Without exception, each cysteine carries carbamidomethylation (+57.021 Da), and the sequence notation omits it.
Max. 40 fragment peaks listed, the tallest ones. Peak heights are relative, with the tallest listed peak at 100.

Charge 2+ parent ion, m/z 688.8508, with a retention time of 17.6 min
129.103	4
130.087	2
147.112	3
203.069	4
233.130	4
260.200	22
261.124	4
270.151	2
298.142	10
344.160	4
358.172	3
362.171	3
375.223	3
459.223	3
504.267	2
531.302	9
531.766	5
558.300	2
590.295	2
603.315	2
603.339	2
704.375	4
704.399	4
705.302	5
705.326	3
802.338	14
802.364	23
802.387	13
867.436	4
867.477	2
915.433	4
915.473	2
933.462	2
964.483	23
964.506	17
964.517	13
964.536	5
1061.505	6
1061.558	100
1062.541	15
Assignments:
| m/z | ion |
|---|---|
| 1061.558 | y9 |
| 260.200 | y2 |
| 964.506 | y8 |
| 298.142 | b3-18 |
| 867.436 | y7 |
| 344.160 | internal PYT-18 |
| 704.375 | y6 |
| 203.069 | b2 |
| 233.130 | internal PY-28 |
| 129.103 | y1-18 |
| 261.124 | internal PY |
| 459.223 | internal PPYT |
| 375.223 | y3 |
| 147.112 | y1 |
| 362.171 | internal PYT |
| 504.267 | y4 |
| 603.339 | y5 |
| 130.087 | y1-17 |
Matches:
* DSLPPYTVEDLK (very strong)
Modified residues: none
Monoisotopic mass: 1375.6871 Da
Precursor error: -0.0 ppm
Share of listed intensity explained: 55%
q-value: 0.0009

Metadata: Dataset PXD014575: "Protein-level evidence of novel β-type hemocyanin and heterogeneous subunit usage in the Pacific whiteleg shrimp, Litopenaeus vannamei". Species sampled: Penaeus vannamei. For digestion, trypsin was used. Run on TripleTOF 5600.